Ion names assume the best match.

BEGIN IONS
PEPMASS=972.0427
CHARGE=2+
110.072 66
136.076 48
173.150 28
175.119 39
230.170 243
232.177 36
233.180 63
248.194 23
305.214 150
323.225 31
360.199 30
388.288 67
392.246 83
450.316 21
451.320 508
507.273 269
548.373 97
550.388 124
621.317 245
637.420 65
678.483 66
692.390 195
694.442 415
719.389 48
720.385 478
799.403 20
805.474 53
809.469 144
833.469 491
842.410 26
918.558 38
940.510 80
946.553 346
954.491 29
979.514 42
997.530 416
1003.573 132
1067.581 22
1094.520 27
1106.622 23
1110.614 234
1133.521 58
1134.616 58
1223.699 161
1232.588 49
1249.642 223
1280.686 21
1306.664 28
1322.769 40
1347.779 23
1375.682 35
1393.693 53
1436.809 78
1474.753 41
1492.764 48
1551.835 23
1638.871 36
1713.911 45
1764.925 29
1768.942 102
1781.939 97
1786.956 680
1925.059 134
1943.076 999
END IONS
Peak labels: 451.320 [y1 +K[TMTpro]], 550.388 [y2 +V], 637.420 [y3 +S], 694.442 [y4 +G], 809.469 [y5 +D], 940.510 [y6 +M], 997.530 [y7 +G], 1110.614 [y8 +L], 1223.699 [y9 +L], 1322.769 [y10 +V], 1436.809 [y11 +N], 1551.835 [y12 +D], 392.246 [b1 +[TMTpro]-S], 507.273 [b2 +D], 621.317 [b3 +N], 720.385 [b4 +V], 833.469 [b5 +L], 946.553 [b6 +L], 1003.573 [b7 +G], 1134.616 [b8 +M], 1249.642 [b9 +D], 1306.664 [b10 +G], 1393.693 [b11 +S], 1492.764 [b12 +V], 979.514 [y7-H2O], 1375.682 [b11-H2O], 1474.753 [b12-H2O], 692.390 [a4], 805.474 [a5], 918.558 [a6], 1106.622 [a8], 1943.076 [prec], 305.214 [intact tag]
Best match: [TMTpro]-SDNVLLGMDGSVK[TMTpro], almost certain, 99%
Elemental formula: C71[13C]14H145N17[15N]4O27S; Calculated mass: 1942.0691 Da; Matched intensity: 73%; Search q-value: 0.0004; Protein match: non-specific serine/threonine protein kinase (PAK2, A0A9F5IRM9); Residues: 368-380; Precursor neutral mass: 1942.071 Da; Residues the ladder does not order: none

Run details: The biological source of the sample is Python bivittatus. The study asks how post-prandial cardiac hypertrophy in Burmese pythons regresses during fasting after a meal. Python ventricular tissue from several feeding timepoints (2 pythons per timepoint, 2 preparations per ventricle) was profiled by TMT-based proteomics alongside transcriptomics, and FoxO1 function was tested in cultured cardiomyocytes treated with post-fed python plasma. Proteins were cut into peptides with trypsin. Measured on Q Exactive HF-X. Peaks come from MaxQuant's processed lists, in which most multiply charged fragments are given as 1+.